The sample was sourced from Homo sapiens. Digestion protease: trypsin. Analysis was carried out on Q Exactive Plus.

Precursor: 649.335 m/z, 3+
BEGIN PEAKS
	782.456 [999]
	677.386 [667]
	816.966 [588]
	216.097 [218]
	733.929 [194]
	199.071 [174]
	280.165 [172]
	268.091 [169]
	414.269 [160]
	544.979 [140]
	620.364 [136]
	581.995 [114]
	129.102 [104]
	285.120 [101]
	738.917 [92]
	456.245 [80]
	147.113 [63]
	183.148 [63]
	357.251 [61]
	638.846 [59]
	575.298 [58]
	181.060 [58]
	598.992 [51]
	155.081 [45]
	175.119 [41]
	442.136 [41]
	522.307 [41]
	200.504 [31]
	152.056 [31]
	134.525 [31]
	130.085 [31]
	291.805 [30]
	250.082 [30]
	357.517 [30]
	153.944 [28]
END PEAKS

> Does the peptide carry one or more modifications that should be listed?
Yes, this peptide has phosphorylation on S3 and carbamidomethylation on C7.

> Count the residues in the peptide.
17 residues long.

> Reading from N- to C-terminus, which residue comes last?
Residue: lysine (K).

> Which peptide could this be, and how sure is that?
SQS[+79.9663]PINC[+57.0215]IRPSVLGPLK
Reliability: 0.99

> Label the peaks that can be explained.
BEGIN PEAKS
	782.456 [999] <y(14)^2>
	677.386 [667] <y(12)^2>
	816.966 [588] <y(15)-98^2>
	216.097 [218] <b(2)>
	733.929 [194] <y(13)^2>
	199.071 [174] <b(2)-17>
	280.165 [172] <?>
	268.091 [169] <?>
	414.269 [160] <y(4)>
	544.979 [140] <?>
	620.364 [136] <y(11)^2>
	581.995 [114] <?>
	129.102 [104] <y(1)-18>
	285.120 [101] <b(3)-98>
	738.917 [92] <?>
	456.245 [80] <?>
	147.113 [63] <y(1)>
	183.148 [63] <?>
	357.251 [61] <y(3)>
	638.846 [59] <?>
	575.298 [58] <?>
	181.060 [58] <?>
	598.992 [51] <?>
	155.081 [45] <int GP>
	175.119 [41] <?>
	442.136 [41] <?>
	522.307 [41] <?>
	200.504 [31] <?>
	152.056 [31] <?>
	134.525 [31] <?>
	130.085 [31] <y(1)-17>
	291.805 [30] <?>
	250.082 [30] <?>
	357.517 [30] <?>
	153.944 [28] <?>
END PEAKS

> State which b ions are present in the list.
b2.

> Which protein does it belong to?
PPP2R1A-PPP2R2A-interacting phosphatase regulator 1 (PABIR1, Q96E09), residues 187 to 203.

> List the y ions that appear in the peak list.
y1, y3, y4, y11, y12, y13 and y14.